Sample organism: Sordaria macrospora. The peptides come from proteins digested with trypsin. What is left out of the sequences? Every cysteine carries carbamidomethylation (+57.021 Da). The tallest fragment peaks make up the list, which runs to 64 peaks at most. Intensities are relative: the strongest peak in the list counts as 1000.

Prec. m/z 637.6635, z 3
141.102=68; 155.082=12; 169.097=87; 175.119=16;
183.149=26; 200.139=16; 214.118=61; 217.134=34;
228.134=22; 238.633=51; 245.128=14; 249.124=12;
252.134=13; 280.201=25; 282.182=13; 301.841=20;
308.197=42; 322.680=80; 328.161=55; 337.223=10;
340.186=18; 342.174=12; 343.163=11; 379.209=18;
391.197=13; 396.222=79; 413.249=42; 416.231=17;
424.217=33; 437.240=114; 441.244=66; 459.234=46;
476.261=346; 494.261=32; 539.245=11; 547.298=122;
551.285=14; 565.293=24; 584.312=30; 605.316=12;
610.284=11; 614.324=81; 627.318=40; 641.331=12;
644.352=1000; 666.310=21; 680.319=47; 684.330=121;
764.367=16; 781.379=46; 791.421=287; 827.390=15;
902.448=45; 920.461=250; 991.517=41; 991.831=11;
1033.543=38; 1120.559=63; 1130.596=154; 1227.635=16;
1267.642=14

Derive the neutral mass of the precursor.
Result 1909.969 Da; calc: (m/z − 1.00728) × 3.

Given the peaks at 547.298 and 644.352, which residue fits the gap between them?
Gap of 97.054 observed, consistent with residue mass 97.053 for proline (P).

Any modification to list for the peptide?
None.

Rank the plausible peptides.
GGVNIDAGPPIEFPAPFGR
ID confidence: high
Next best: none

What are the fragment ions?
- internal-PA-CO, 141.10
- internal-GP, 155.08
- internal-PA, 169.10
- y1, 175.12
- internal-NI-CO, 200.14
- b3, 214.12
- internal-FP-CO, 217.13
- internal-NI, 228.13
- y4²⁺, 238.63
- internal-FP, 245.13
- internal-GPP, 252.13
- internal-PPI, 308.20
- y6²⁺, 322.68
- b4, 328.16
- internal-PIE, 340.19
- internal-NID, 343.16
- y3, 379.21
- a5, 413.25
- b5-NH3, 424.22
- internal-PPIE, 437.24
- b5, 441.24
- y4-NH3, 459.23
- y4, 476.26
- b6-NH3, 539.25
- y5, 547.30
- y11-H2O²⁺, 605.32
- b7-NH3, 610.28
- y11²⁺, 614.32
- y6, 644.35
- b8, 684.33
- b9, 781.38
- y7, 791.42
- y8-H2O, 902.45
- y8, 920.46
- b11, 991.52
- y9, 1033.54
- b12, 1120.56
- y10, 1130.60
- b13, 1267.64

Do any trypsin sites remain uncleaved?
Missed sites: 0.

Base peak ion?
You are looking at y6 at m/z 644.352, which corresponds to the last 6 residues (PAPFGR), charge 1+.

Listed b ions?
b3, b4, b5, b8, b9, b11, b12 and b13.

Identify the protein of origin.
ATP citrate synthase (acl2, A0A8S8ZNP2), residues 278 to 296.